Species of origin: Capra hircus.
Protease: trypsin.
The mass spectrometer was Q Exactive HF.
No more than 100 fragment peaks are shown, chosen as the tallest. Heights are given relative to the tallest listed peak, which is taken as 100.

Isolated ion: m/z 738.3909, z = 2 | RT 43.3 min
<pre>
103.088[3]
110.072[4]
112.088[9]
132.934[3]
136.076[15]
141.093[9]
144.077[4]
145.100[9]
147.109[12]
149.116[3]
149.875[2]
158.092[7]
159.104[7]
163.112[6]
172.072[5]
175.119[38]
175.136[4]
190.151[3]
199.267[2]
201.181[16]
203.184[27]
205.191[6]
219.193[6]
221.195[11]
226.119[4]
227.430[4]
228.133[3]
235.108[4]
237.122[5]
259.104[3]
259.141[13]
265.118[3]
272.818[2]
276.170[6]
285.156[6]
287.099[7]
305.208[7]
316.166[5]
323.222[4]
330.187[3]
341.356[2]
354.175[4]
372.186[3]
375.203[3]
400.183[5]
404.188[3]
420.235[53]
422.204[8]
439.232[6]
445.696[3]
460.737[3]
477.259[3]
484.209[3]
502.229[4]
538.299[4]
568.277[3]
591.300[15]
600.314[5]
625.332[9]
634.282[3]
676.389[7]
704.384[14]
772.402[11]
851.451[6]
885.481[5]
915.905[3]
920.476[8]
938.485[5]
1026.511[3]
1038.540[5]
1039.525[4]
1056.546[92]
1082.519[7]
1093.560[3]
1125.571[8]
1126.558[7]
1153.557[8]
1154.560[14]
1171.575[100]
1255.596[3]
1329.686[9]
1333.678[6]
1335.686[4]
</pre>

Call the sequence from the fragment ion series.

Neutral precursor mass: 1474.767 Da, from m/z 738.3909 at charge 2+.

The y series goes from the C-terminus, and its starting value is water plus a proton (19.018):
y1 175.119: +156.101 = R
y2 276.170: +101.051 = T
y3 439.232: +163.062 = Y
y4 538.299: +99.067 = V
y5 625.332: +87.033 = S
y6 772.402: +147.070 = F
y7 885.481: +113.079 = L/I
y9 1056.546: +171.065 = a gap that could be G + N
Step from the final y ion to the whole peptide (MH+): 419.23 = a mass that would fit D, after taking off the terminal +304.21

b ladder, starting at 1.007 for a proton, read from the N-terminus:
b1 420.235: +419.228 = a mass that would fit D, after taking off the terminal +304.21
b2 477.259: +57.024 = G
b3 591.300: +114.041 = N
b4 704.384: +113.084 = L/I
b5 851.451: +147.067 = F
b6 938.485: +87.034 = S

Sequence with mass gaps: [419.228 Da]GNLFSVYTR. Read L as L or I.

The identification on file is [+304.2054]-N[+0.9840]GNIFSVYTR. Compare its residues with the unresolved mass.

[+304.2054]-N[+0.9840] accounts for the 419.228 gap (calc. 419.232).
Its calculated mass is 1474.772 Da, and the precursor gives 1474.767.

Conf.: 99%
Ions assigned:
175.119,y1+
276.170,y2+
439.232,y3+
538.299,y4+
625.332,y5+
772.402,y6+
885.481,y7+
1056.546,y9+
420.235,b1+
477.259,b2+
591.300,b3+
704.384,b4+
851.451,b5+
938.485,b6+
158.092,y1-NH3+
259.141,y2-NH3+
422.204,y3-NH3+
1038.540,y9-H2O+
1039.525,y9-NH3+
920.476,b6-H2O+
676.389,a4+
144.077,GN-CO internal
172.072,GN internal
228.133,NI internal
235.108,FS internal
237.122,YT-CO internal
265.118,YT internal
285.156,GNI internal
375.203,NIF internal
112.088,imm(R-NH3)
136.076,imm(Y)